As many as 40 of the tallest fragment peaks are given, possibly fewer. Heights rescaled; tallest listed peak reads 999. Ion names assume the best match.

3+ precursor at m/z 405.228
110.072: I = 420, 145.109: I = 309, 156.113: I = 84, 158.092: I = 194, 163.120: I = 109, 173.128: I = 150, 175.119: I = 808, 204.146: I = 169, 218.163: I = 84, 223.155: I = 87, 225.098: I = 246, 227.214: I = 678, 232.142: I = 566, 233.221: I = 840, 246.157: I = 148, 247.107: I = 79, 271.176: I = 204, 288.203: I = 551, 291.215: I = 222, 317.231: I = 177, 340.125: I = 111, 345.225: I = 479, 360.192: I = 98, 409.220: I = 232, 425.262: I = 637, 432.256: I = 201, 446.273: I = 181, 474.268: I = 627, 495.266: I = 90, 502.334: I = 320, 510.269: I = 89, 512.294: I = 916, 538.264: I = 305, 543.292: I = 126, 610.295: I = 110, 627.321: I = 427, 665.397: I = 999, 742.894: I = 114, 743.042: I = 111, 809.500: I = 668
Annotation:
* 175.119 = y1
* 288.203 = y2
* 425.262 = y3
* 512.294 = y4
* 627.321 = y5
* 232.142 = b1
* 345.225 = b2
* 474.268 = b3
* 158.092 = y1-NH3
* 271.176 = y2-NH3
* 495.266 = y4-NH3
* 610.295 = y5-NH3
* 204.146 = a1
* 317.231 = a2
* 446.273 = a3
* 225.098 = internal SH
* 340.125 = internal N(deam)SH
* 110.072 = imm H
* 145.109 = whole tag
Likeliest peptide: (itraq4)-SIELN(deam)SHIR (99%)
PTMs: an iTRAQ 4-plex tag on the N-terminus and deamidation on N5; Chemical formula: C49[13C]3H88N15[15N]O17; Calculated mass: 1212.6584 Da; Intensity explained: 56%; Bond coverage: 8 of 8; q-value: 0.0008; Neutral mass: 1212.662 Da; Residues the ladder does not order: none

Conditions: Sampled organism(s): Neisseria gonorrhoeae. Conditions of this sample: material: cells; medium: GC agar; time: 20 h growth; extract: whole-cell lysate, tryptic peptides; itraq channels: reference strain ATCC 49226 (114) and three cephalosporin-resistant clinical isolates (115, 116, 117). Peptides were generated by digestion with trypsin. Acquisition was done on Q Exactive.